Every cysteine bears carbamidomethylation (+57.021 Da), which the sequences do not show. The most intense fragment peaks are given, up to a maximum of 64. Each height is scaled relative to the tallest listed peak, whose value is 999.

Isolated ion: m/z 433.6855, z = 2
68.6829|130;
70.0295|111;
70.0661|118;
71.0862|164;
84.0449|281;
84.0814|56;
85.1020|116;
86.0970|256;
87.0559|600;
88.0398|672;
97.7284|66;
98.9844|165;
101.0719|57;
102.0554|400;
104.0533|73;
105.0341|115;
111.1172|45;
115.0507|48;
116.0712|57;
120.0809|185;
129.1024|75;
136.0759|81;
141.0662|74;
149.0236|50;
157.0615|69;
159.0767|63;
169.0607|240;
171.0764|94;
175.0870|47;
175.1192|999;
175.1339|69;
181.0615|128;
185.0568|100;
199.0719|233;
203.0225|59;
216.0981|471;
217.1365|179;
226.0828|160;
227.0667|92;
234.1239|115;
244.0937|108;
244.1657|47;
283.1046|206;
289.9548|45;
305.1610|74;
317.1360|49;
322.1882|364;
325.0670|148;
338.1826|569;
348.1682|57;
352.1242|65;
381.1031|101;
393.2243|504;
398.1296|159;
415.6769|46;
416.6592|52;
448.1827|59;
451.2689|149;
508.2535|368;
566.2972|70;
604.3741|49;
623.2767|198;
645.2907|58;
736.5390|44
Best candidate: NEDDAFR (95%)
Molecular formula: C35H51N11O15 | Calculated monoisotopic mass: 865.3566 Da | Precursor error: -0.2 ppm | Backbone bonds with an ion: 5 of 6 | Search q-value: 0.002 | From protein: Small ribosomal subunit protein eS1 (CHLREDRAFT_168484, A8HS48) | Position in protein: 76-82 | Taxon: Chlamydomonas reinhardtii | Observed mass: 865.356 Da
Peak assignments:
- Imm-E-H2O, 84.04
- a1+, 87.06
- Imm-D, 88.04
- Imm-E, 102.06
- Imm-F, 120.08
- y1+, 175.12
- a2+, 216.10
- b2-H2O+, 226.08
- b2-NH3+, 227.07
- b2+, 244.09
- y2-NH3+, 305.16
- y2+, 322.19
- y3+, 393.22
- y4+, 508.25
- y5+, 623.28

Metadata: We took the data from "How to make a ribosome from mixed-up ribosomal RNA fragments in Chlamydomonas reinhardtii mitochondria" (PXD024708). Organism of origin: Chlamydomonas reinhardtii. The study characterises the mitochondrial ribosome of the green alga Chlamydomonas reinhardtii by biochemistry, cryo-EM, cryo-ET and amiRNA knockdowns. Mitoribosomes were isolated from purified mitochondria by sucrose density gradients, and gradient fractions were analysed by nanoLC-MS/MS to identify their protein composition. Only one run is deposited here. Digestion protease: trypsin. Measurements were performed with Q Exactive as the instrument.